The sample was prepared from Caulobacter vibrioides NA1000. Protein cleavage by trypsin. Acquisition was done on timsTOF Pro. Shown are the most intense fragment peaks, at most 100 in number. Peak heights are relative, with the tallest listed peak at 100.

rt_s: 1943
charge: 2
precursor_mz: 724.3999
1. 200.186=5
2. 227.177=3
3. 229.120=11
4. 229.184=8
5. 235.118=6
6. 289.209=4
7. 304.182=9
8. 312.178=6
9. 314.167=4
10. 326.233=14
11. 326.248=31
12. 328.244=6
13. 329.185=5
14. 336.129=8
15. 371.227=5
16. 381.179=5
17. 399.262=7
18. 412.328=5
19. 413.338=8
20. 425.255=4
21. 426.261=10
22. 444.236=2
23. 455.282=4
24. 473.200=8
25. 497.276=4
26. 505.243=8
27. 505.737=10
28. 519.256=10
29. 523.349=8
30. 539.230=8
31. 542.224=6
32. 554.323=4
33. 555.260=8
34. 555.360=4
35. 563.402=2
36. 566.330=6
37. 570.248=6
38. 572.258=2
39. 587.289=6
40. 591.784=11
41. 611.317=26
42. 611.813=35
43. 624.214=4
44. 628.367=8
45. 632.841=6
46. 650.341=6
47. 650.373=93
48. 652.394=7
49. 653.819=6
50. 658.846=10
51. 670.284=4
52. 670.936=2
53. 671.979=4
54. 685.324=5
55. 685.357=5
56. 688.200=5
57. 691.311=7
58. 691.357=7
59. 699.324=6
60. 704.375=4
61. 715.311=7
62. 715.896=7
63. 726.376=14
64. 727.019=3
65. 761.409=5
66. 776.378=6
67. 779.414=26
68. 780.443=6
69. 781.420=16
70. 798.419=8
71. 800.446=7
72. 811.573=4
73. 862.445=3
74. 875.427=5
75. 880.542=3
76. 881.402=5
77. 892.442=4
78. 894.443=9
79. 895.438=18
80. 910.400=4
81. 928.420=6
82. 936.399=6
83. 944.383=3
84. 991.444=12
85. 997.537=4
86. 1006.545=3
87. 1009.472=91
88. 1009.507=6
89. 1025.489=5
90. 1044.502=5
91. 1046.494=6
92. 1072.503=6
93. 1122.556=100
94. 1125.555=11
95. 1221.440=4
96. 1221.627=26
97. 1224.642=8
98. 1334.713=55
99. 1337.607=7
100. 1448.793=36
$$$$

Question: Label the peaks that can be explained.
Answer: 1122.556 is y9; 650.373 is y5; 1009.472 is y8; 1334.713 is y11; 326.248 is b3; 611.317 is y10++; 779.414 is y6; 1221.627 is y10; 991.444 is y8-H2O; 229.120 is internal ID; 658.846 is y11-H2O++; 894.443 is y7; 798.419 is b7; 505.243 is y8++; 715.896 is precursor-NH3++; 312.178 is y2; 761.409 is y6-H2O; 425.255 is y3; 227.177 is b2

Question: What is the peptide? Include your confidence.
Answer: ILVIDDEPQIHR
Assignment confidence: very strong, 99%

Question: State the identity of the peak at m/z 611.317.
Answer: m/z 611.317 represents y10++, namely the last 10 residues (VIDDEPQIHR), charge 2+.

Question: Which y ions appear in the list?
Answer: y2, y3, y5, y6, y7, y8, y9, y10 and y11.

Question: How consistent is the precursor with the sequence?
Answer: Against the calculated m/z of 724.3988, the error is +1.5 ppm.

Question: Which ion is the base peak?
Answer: The peak at m/z 1122.556 belongs to y9, i.e. the last 9 residues (IDDEPQIHR), charge 1+.